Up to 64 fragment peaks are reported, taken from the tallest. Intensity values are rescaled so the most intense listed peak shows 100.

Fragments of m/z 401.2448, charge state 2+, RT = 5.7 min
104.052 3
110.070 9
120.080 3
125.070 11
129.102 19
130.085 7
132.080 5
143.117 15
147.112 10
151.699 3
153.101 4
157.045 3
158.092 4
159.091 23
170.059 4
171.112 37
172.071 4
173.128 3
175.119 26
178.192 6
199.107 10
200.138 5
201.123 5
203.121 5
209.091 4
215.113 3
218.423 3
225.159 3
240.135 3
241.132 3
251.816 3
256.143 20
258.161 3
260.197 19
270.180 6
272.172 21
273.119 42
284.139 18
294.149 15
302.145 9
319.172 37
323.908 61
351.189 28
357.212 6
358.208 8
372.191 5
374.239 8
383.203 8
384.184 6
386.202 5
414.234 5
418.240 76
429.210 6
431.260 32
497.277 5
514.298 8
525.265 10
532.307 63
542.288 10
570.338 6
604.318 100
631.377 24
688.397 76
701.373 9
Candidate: LGVTGNIK
Estimated confidence: 99%
PTMs: none
Calculated monoisotopic mass: 800.4756 Da
Precursor mass error: -0.7 ppm
Matched intensity: 41%
Backbone bonds with an ion: 7 of 7
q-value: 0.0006
Observed mass: 800.475 Da
Order taken from the database: none
Marked peaks:
y1 147.112
y2 260.197
y3 374.239
y4 431.260
y5 532.307
y6 631.377
y7 688.397
b2 171.112
b3 270.180
b6 542.288
y1-H2O 129.102
y1-NH3 130.085
y3-NH3 357.212
y4-NH3 414.234
y5-H2O 514.298
b2-H2O 153.101
b6-NH3 525.265
a2 143.117
internal TGN 273.119
internal TGNI 386.202

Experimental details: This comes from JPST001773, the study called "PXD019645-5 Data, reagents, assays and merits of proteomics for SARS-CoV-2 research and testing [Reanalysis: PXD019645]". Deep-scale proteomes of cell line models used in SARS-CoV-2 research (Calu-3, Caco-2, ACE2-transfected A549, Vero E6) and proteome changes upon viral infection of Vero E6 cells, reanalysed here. Digestion protease: trypsin. What were the spectra measured on? Orbitrap Fusion Lumos.